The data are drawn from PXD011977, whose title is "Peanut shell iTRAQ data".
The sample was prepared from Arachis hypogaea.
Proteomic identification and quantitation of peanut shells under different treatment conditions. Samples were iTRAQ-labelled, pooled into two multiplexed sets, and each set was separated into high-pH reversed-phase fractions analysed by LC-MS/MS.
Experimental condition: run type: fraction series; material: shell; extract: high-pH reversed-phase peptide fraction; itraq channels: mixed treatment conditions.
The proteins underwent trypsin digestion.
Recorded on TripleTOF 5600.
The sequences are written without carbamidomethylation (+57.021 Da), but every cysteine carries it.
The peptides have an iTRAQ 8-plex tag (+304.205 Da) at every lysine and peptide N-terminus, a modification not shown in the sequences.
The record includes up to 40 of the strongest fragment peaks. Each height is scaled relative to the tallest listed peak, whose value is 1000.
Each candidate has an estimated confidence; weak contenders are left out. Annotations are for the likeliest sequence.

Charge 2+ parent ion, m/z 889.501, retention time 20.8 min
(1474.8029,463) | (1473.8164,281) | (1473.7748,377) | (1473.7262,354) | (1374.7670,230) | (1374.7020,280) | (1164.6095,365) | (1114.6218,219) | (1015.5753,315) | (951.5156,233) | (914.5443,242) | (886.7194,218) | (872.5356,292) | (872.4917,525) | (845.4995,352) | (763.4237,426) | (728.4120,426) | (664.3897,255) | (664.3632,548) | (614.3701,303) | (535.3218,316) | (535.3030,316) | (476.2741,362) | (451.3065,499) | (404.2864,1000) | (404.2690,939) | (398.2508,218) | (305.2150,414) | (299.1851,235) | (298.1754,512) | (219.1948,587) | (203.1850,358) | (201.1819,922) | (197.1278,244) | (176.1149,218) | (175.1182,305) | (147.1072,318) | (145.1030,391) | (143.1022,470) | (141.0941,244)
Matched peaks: 451.3065 y1+ +K; 614.3701 y2+ +Y; 728.4120 y3+ +N; 1015.5753 y6+ +TSV; 1114.6218 y7+ +V; 1374.7020 y9+ +ME; 404.2864 b1+ +V; 535.3218 b2+ +M; 664.3632 b3+ +E; 763.4237 b4+ +V; 951.5156 b6+ +TS; 1164.6095 b8+ +VN
Peptide: VMEVTSVNYK
Match probability: 99%
Molecular formula: C65[13C]14H132N18[15N]2O23S
Theoretical neutral mass: 1776.9905 Da
Bond coverage: 8 of 9
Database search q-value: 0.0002
Neutral mass: 1776.987 Da